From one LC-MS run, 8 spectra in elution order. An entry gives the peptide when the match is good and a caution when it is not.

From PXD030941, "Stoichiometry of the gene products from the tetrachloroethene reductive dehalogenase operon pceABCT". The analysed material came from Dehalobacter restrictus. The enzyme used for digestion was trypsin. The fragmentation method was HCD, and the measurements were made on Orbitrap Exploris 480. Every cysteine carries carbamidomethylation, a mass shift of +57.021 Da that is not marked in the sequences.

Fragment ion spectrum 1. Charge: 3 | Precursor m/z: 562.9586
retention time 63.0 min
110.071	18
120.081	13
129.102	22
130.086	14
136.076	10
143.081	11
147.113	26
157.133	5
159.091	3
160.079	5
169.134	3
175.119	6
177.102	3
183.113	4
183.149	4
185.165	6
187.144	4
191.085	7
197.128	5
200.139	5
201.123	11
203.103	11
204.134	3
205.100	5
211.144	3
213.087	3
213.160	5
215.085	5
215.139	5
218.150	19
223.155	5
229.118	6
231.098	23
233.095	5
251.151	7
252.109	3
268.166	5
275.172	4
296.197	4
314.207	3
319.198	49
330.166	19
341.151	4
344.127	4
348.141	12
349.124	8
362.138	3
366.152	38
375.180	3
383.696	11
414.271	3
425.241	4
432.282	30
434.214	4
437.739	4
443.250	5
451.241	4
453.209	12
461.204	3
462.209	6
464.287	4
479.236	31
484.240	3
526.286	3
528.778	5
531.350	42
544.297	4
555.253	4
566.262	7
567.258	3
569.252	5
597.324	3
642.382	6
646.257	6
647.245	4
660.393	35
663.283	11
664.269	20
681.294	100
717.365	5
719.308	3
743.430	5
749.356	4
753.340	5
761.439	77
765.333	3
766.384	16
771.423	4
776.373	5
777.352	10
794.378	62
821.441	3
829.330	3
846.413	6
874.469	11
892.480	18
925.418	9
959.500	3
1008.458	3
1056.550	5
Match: NNHISDIMTEVITAK at M+1 (99%)
Explained intensity: 82%
Fragment ions: [(110.071, "immonium H"), (129.102, "y1-H2O"), (130.086, "y1-NH3"), (147.113, "y1"), (185.165, "int. VI-CO"), (187.144, "int. IT-CO"), (197.128, "int. IT-H2O"), (200.139, "y2-H2O"), (201.123, "y2-NH3"), (203.103, "int. TE-CO"), (205.100, "int. MT-CO"), (213.087, "int. TE-H2O"), (213.160, "int. VI"), (215.085, "int. MT-H2O"), (215.139, "int. IT"), (218.150, "y2"), (223.155, "int. HI-CO"), (229.118, "int. DI"), (231.098, "int. TE"), (233.095, "int. MT"), (251.151, "int. HI"), (252.109, "int. NH"), (296.197, "int. VIT-H2O"), (314.207, "int. VIT"), (319.198, "y3"), (330.166, "int. TEV"), (341.151, "b6²⁺"), (344.127, "int. MTE-H2O"), (348.141, "b3-H2O"), (349.124, "b3-NH3"), (362.138, "int. MTE"), (366.152, "b3"), (414.271, "y4-H2O"), (432.282, "y4"), (437.739, "y8-H2O²⁺"), (443.250, "int. TEVI"), (451.241, "a4"), (453.209, "int. HISD"), (461.204, "int. DIMT"), (462.209, "b4-NH3"), (479.236, "b4"), (531.350, "y5"), (566.262, "b5"), (569.252, "b10-H2O²⁺"), (642.382, "y6-H2O"), (660.393, "y6"), (663.283, "b6-H2O"), (664.269, "b6-NH3"), (681.294, "b6"), (743.430, "y7-H2O"), (761.439, "y7"), (766.384, "a7"), (776.373, "b7-H2O"), (777.352, "b7-NH3"), (794.378, "b7"), (874.469, "y8-H2O"), (892.480, "y8"), (925.418, "b8"), (1008.458, "b9-H2O")]

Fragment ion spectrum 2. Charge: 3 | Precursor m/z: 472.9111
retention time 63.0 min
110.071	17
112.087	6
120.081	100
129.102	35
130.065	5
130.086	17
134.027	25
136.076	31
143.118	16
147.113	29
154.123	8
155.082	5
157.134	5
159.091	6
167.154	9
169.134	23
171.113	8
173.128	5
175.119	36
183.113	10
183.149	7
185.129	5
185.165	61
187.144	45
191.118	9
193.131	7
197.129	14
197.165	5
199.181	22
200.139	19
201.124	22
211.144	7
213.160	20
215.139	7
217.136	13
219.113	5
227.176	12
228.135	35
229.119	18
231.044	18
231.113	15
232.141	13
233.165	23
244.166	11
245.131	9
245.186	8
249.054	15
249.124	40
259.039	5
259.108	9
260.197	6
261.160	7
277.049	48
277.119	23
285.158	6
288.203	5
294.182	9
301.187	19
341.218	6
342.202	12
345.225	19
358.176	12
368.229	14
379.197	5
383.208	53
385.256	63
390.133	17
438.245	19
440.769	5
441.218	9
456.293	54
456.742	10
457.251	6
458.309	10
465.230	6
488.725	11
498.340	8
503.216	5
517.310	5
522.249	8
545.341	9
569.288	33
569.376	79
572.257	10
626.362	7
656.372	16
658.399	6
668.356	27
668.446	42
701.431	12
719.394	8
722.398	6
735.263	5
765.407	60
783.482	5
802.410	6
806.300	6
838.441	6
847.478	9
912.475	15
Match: CDIIFPVMHGPK at M+3 (99%)
Explained intensity: 27%
Fragment ions: [(110.071, "immonium H"), (120.081, "immonium F"), (129.102, "y1-H2O"), (130.086, "y1-NH3"), (147.113, "y1"), (244.166, "y2"), (301.187, "y3"), (342.202, "int. DII"), (383.208, "y7²⁺"), (438.245, "y4"), (456.742, "y8²⁺"), (465.230, "int. PVMH"), (522.249, "int. PVMHG"), (569.288, "y5"), (668.356, "y6"), (765.407, "y7"), (912.475, "y8")]

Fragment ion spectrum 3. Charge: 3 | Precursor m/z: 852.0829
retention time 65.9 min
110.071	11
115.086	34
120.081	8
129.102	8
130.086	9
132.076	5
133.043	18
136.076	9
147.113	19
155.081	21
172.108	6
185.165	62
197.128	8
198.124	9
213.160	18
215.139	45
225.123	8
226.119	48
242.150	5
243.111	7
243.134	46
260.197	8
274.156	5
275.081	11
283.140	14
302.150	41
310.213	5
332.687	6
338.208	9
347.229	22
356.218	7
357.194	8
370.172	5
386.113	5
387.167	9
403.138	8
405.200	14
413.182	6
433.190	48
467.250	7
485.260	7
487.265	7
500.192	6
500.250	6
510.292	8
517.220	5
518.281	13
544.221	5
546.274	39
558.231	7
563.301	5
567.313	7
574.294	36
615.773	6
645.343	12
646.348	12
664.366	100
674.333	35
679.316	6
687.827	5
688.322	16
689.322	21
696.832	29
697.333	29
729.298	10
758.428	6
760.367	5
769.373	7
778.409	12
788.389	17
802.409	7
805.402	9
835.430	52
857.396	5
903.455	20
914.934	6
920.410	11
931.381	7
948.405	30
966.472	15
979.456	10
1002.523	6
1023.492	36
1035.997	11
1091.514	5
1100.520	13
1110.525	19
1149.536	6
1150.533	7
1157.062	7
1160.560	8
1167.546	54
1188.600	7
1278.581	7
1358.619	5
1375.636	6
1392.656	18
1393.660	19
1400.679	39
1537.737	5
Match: VIPGFMIQGGCPQGSGMGNPGYSIK at M+2 (90%)
Explained intensity: 57%
Fragment ions: [(120.081, "immonium F"), (129.102, "y1-H2O"), (130.086, "y1-NH3"), (133.043, "immonium C(cam)"), (136.076, "immonium Y"), (147.113, "y1"), (185.165, "a2"), (213.160, "b2"), (243.111, "int. QGG"), (260.197, "y2"), (275.081, "int. GGC"), (283.140, "int. PQG"), (302.150, "int. PGF"), (310.213, "b3"), (332.687, "y6²⁺"), (347.229, "y3"), (370.172, "int. PQGS"), (403.138, "int. QGGC"), (433.190, "int. PGFM"), (510.292, "y4"), (546.274, "int. PGFMI"), (558.231, "int. PQGSGM"), (567.313, "y5"), (645.343, "b6"), (646.348, "b6+i"), (664.366, "y6"), (674.333, "int. PGFMIQ"), (687.827, "y14-H2O²⁺"), (688.322, "y14-NH3²⁺"), (696.832, "y14²⁺"), (697.333, "y14²⁺+i"), (758.428, "b7"), (778.409, "y7"), (835.430, "y8"), (966.472, "y9"), (1023.492, "y10"), (1110.525, "y11"), (1149.536, "y12-H2O"), (1150.533, "y12-H2O+i"), (1160.560, "b11"), (1167.546, "y12"), (1278.581, "y13-NH3"), (1375.636, "y14-NH3"), (1392.656, "y14"), (1393.660, "y14+i")]

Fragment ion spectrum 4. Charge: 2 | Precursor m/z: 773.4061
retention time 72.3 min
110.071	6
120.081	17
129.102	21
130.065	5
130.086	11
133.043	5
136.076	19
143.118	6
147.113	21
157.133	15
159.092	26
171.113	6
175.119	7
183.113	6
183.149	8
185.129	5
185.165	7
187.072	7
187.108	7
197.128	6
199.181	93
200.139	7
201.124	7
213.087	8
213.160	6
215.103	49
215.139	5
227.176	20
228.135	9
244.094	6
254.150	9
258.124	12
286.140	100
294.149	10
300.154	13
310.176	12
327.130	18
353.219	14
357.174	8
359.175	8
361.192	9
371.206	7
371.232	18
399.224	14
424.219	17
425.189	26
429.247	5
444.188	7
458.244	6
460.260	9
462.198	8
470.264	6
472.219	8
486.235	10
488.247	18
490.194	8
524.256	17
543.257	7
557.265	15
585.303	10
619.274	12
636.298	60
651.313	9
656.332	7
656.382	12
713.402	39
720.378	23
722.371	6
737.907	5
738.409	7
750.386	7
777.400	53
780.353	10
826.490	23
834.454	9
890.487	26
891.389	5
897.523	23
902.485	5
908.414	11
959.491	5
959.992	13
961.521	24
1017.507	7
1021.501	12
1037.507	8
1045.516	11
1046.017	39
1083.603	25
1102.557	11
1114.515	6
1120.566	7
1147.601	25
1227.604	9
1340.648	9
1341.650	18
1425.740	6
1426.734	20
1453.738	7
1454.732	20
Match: VDAIWAIGPVVMM(ox)K (85%); else something else (15%)
Explained intensity: 44%
Fragment ions: [(129.102, "y1-H2O"), (130.086, "y1-NH3"), (147.113, "y1"), (159.092, "immonium W"), (187.108, "a2"), (215.103, "b2"), (254.150, "int. GPV"), (286.140, "b3"), (294.149, "y2"), (300.154, "int. DAI"), (353.219, "int. GPVV"), (361.192, "y3-CH4SO"), (371.206, "int. AIW"), (399.224, "b4"), (425.189, "y3"), (460.260, "y4-CH4SO"), (486.235, "int. DAIW"), (524.256, "y4"), (585.303, "b5"), (656.382, "y6-CH4SO"), (713.402, "y7-CH4SO"), (720.378, "y6"), (777.400, "y7"), (826.490, "y8-CH4SO"), (890.487, "y8"), (897.523, "y9-CH4SO"), (961.521, "y9"), (1083.603, "y10-CH4SO"), (1147.601, "y10")]

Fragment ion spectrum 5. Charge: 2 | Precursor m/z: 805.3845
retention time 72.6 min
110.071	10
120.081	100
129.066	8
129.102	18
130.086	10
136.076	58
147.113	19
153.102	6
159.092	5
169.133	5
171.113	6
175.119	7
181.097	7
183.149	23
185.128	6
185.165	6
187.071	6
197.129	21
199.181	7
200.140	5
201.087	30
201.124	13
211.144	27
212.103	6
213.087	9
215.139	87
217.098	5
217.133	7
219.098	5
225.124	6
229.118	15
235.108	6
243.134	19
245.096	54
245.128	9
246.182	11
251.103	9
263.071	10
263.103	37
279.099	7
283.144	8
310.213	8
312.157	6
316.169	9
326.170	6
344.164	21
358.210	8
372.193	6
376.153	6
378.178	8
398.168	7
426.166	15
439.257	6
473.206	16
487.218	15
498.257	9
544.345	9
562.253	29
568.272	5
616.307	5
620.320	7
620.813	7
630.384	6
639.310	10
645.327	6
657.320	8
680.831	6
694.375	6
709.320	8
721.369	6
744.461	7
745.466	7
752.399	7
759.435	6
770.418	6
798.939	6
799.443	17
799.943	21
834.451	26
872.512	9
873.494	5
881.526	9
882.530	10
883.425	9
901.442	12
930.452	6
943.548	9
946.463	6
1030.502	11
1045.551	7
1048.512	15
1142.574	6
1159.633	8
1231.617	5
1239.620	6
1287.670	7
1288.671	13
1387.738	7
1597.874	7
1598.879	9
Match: LGEGTGAALMFPM(ox)VEA (90%)
Explained intensity: 26%
Fragment ions: [(120.081, "immonium F"), (153.102, "b2-H2O"), (171.113, "b2"), (201.087, "y2-H2O"), (219.098, "y2"), (316.169, "int. ALM"), (344.164, "int. PM(ox)V"), (376.153, "int. M(ox)VE"), (473.206, "int. PM(ox)VE"), (498.257, "y5-CH4SO"), (562.253, "y5"), (568.272, "b7-H2O"), (639.310, "b8-H2O"), (645.327, "y6-CH4SO"), (657.320, "b8"), (709.320, "y6"), (752.399, "b9-H2O"), (883.425, "b10-H2O"), (901.442, "b10"), (1030.502, "b11-H2O"), (1048.512, "b11")]

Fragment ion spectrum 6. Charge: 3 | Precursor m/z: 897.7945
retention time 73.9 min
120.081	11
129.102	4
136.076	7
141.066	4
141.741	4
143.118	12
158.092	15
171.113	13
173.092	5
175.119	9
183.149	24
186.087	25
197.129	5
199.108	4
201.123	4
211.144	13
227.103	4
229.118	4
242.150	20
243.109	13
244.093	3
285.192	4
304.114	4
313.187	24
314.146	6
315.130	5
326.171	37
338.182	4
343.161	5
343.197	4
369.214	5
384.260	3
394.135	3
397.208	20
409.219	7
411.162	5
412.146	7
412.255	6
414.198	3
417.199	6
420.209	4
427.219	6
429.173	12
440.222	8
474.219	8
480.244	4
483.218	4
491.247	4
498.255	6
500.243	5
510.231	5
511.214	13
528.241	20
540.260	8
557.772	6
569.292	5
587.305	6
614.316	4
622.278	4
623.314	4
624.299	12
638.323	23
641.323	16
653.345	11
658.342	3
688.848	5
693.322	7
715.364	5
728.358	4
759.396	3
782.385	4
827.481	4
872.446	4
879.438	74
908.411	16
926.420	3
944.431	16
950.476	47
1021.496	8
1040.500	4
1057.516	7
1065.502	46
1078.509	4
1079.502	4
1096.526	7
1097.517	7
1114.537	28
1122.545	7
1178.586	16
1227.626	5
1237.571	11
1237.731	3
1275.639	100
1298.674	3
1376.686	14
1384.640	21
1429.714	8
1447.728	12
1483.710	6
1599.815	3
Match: NAGADVISTDIGIATP(ox)LDAPELMAYR at M+1 (90%)
Explained intensity: 55%
Fragment ions: [(136.076, "immonium Y"), (143.118, "int. IG-CO"), (158.092, "a2"), (171.113, "int. IG"), (173.092, "int. AT"), (175.119, "y1"), (186.087, "b2"), (199.108, "int. PE-CO"), (201.123, "int. IS"), (227.103, "int. PE"), (229.118, "int. DI"), (242.150, "int. GIA"), (243.109, "b3"), (244.093, "int. GAD"), (304.114, "int. STD"), (314.146, "b4"), (315.130, "int. AGAD"), (338.182, "y2"), (343.161, "int. GADV"), (343.197, "int. GIAT"), (397.208, "int. LDAP"), (409.219, "y3"), (411.162, "b5-H2O"), (412.146, "b5-NH3"), (417.199, "int. ISTD"), (429.173, "b5"), (440.222, "y7²⁺"), (500.243, "a6"), (510.231, "b6-H2O"), (511.214, "b6-NH3"), (528.241, "b6"), (540.260, "y4"), (623.314, "b7-H2O"), (624.299, "b7-NH3"), (641.323, "b7"), (653.345, "y5"), (728.358, "b8"), (782.385, "y6"), (879.438, "y7"), (926.420, "b10-H2O"), (944.431, "b10"), (950.476, "y8"), (1057.516, "b11"), (1065.502, "y9"), (1096.526, "b12-H2O"), (1097.517, "b12-NH3"), (1114.537, "b12"), (1178.586, "y10"), (1227.626, "b13")]

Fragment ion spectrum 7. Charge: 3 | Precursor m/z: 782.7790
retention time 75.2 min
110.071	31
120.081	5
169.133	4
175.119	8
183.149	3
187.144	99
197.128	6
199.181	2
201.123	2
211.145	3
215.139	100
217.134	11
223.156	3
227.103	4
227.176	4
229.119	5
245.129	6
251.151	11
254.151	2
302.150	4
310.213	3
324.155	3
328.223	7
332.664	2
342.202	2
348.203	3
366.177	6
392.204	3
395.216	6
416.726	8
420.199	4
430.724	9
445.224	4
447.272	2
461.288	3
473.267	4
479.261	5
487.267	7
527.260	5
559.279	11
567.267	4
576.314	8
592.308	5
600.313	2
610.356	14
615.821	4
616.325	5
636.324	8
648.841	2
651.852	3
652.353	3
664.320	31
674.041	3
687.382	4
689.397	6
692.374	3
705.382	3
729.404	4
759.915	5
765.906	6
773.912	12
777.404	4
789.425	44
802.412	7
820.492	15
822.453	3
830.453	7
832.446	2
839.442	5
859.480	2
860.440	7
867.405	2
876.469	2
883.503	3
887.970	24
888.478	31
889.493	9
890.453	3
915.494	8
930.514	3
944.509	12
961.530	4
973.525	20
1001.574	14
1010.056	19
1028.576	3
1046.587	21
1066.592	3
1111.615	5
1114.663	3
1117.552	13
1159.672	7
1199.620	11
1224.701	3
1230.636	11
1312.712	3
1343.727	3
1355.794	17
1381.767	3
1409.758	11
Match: LHPVSPEEIDLILVPGVVFDR at M+2 (90%)
Explained intensity: 21%
Fragment ions: [(110.071, "immonium H"), (120.081, "immonium F"), (175.119, "y1"), (223.156, "a2"), (251.151, "b2"), (254.151, "int. VPG"), (310.213, "int. LVP"), (342.202, "int. IDL"), (348.203, "b3"), (395.216, "y7²⁺"), (445.224, "b8²⁺"), (447.272, "b4"), (559.279, "b10²⁺"), (615.821, "b11²⁺"), (616.325, "b11²⁺+i"), (692.374, "y6"), (789.425, "y7"), (1001.574, "y9"), (1114.663, "y10"), (1117.552, "b10"), (1230.636, "b11"), (1343.727, "b12")]

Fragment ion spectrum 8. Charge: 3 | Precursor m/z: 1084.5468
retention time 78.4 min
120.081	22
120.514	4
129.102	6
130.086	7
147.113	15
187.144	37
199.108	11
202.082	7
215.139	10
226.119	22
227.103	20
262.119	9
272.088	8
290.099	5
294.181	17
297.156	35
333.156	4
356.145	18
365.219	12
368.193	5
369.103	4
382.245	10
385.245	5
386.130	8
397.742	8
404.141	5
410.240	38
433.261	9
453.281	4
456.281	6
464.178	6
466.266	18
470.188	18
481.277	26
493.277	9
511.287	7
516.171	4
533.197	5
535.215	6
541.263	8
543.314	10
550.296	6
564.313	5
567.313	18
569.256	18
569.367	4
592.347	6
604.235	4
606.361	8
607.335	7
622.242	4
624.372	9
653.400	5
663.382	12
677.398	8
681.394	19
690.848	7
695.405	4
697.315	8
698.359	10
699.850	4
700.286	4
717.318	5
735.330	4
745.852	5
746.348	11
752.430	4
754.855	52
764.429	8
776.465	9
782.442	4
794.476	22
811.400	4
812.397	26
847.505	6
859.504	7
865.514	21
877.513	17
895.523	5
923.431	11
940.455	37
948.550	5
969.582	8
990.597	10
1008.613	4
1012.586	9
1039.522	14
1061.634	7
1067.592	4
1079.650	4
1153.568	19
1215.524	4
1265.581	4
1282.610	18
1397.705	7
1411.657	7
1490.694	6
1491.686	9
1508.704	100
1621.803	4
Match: TIPQAIASLLAFNSDSLPEENVQNMTTAFK at M+1 (70%); else TIPQAIASLLAFN(deam)SDSLPEENVQNMTTAFK (30%)
The extra dalton could be deamidation or an isotope peak.
Fragment ions (top candidate): [(120.081, "immonium F"), (129.102, "y1-H2O"), (130.086, "y1-NH3"), (147.113, "y1"), (187.144, "a2"), (199.108, "int. PE-CO"), (202.082, "int. NS"), (215.139, "b2"), (226.119, "int. PQ"), (227.103, "int. PE"), (262.119, "int. FN"), (272.088, "int. SDS-H2O"), (290.099, "int. SDS"), (294.181, "y2"), (297.156, "int. PQA"), (333.156, "int. AFN"), (356.145, "int. PEE"), (365.219, "y3"), (385.245, "int. IASL"), (404.141, "int. NSDS"), (410.240, "int. IPQA"), (464.178, "int. FNSD"), (466.266, "y4"), (470.188, "int. PEEN"), (481.277, "int. PQAIA"), (493.277, "b5-H2O"), (511.287, "b5"), (567.313, "y5"), (569.256, "int. PEENV"), (606.361, "b6-H2O"), (624.372, "b6"), (677.398, "b7-H2O"), (695.405, "b7"), (697.315, "int. PEENVQ"), (698.359, "y6"), (745.852, "y13-H2O²⁺"), (746.348, "y13-NH3²⁺"), (754.855, "y13²⁺"), (764.429, "b8-H2O"), (782.442, "b8"), (811.400, "y14²⁺"), (812.397, "y7"), (877.513, "b9-H2O"), (895.523, "b9"), (923.431, "y8-NH3"), (940.455, "y8"), (990.597, "b10-H2O"), (1008.613, "b10"), (1039.522, "y9"), (1061.634, "b11-H2O"), (1079.650, "b11"), (1153.568, "y10"), (1265.581, "y11-NH3"), (1282.610, "y11"), (1411.657, "y12"), (1490.694, "y13-H2O"), (1491.686, "y13-NH3"), (1508.704, "y13"), (1621.803, "y14")]